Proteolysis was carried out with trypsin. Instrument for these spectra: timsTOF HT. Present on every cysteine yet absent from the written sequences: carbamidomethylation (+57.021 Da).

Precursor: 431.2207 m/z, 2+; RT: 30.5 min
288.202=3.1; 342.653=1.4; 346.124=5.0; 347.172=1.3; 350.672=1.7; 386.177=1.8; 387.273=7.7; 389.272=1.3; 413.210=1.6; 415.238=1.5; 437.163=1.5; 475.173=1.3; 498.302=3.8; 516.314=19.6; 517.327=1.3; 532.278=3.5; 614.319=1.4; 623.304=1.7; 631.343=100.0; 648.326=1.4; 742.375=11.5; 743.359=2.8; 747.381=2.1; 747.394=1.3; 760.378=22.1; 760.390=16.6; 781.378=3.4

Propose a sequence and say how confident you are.
TEDEVLR, 99%

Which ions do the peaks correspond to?
ion	m/z
y5	631.343
y6	760.378
y4	516.314
y6-H2O	742.375
y3	387.273
b3	346.124
y4-H2O	498.302
y2	288.202
y6-NH3	743.359
y5-NH3	614.319
b4	475.173

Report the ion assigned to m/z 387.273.
Identity of m/z 387.273: y3 - the last 3 residues (VLR), charge 1+.